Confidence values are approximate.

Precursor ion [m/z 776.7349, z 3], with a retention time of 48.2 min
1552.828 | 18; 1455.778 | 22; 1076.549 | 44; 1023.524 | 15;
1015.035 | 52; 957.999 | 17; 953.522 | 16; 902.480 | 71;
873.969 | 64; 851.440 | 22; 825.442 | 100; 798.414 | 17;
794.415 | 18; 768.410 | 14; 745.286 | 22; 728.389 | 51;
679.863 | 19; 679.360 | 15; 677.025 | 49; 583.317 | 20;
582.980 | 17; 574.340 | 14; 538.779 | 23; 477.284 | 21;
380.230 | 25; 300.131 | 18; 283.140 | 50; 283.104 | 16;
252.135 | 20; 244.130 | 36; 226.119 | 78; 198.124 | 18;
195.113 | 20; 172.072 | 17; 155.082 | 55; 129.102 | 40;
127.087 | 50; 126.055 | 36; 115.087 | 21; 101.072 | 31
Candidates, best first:
1) GNQPQGPPPPPGKPQGPPPQGGNK (prob. 99%)
Modifications: none
Calculated mass: 2327.1771 Da
Precursor mass error: +2.5 ppm
Matched intensity: 86%
Bond coverage: 12 of 23
Observed mass: 2327.183 Da
Labelled peaks: 825.44: y17(2+), 226.12: int. QP, 902.48: y19(2+), 873.97: y18(2+), 155.08: int. GP, 1015.04: y21(2+), 728.39: y15(2+), 283.14: int. PQG, 127.09: int. GP-CO, 677.03: y21(3+), 1076.55: y11, 129.10: y1-H2O, 244.13: y2-NH3, 101.07: imm. Q, 380.23: int. PPGK, 538.78: y11(2+), 1455.78: y15, 851.44: y9, 477.28: int. PPPGK, 252.14: y5(2+), 195.11: int. PP, 679.86: y14(2+), 300.13: b3, 1552.83: y16, 794.42: y8, 198.12: int. QP-CO, 958.00: y20-NH3(2+), 172.07: b2, 283.10: b3-NH3, 574.34: int. PPPPGK, 768.41: y16-NH3(2+)

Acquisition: In terms of species, the sample is from Homo sapiens. Sample details: material: stimulated saliva; extract: LysC and trypsin digest; method: nano-LC C18 reversed phase, Q Exactive HF, top12 DDA HCD. Spectra were acquired by HCD fragmentation.